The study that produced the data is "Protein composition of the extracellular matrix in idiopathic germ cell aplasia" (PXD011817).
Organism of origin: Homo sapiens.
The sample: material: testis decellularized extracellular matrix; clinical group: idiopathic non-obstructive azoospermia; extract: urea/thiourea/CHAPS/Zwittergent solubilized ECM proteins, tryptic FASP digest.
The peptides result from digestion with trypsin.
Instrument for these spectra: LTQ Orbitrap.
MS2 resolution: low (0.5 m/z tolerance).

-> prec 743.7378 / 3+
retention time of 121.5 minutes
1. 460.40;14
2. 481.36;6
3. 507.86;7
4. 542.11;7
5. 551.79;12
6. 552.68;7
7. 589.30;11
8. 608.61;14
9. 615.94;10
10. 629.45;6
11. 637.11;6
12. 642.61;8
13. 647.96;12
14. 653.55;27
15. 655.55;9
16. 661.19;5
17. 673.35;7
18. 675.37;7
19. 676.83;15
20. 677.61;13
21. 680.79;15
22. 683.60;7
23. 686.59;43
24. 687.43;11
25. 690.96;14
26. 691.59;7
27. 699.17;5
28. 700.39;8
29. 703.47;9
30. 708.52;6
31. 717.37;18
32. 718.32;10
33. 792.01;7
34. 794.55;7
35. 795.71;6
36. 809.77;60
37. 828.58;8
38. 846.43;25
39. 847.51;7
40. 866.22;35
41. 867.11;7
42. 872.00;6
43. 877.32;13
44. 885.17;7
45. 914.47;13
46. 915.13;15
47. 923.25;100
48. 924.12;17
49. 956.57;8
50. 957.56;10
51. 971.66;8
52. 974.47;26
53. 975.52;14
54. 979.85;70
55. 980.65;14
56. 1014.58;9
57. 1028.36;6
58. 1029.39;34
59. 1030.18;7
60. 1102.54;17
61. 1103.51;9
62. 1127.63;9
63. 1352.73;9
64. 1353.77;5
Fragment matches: 460.40 [y4], 589.30 [y5], 717.37 [y6], 846.43 [y7], 974.47 [y8], 1102.54 [y9], 551.79 [y9^2], 608.61 [y10^2], 1352.73 [y11], 676.83 [y11^2], 809.77 [y13^2], 866.22 [y14^2], 923.25 [y15^2], 615.94 [y15^3], 979.85 [y16^2], 653.55 [y16^3], 1029.39 [y17^2], 686.59 [y17^3], 1014.58 [b9], 507.86 [b9^2], 1127.63 [b10], 700.39 [y6-17], 481.36 [b5-18], 718.32 [y6 isotope], 847.51 [y7 isotope], 975.52 [y8 isotope], 1103.51 [y9 isotope], 1353.77 [y11 isotope]
Leading candidate: ATVLNLHQHLKQEQEGVER
Estimated confidence: 99%
Molecular formula: C95H157N31O31; Theoretical neutral mass: 2228.1662 Da; Share of listed intensity explained: 66%; Backbone bonds with an ion: 13 of 18; Protein: Nesprin-2 (SYNE2, Q8WXH0)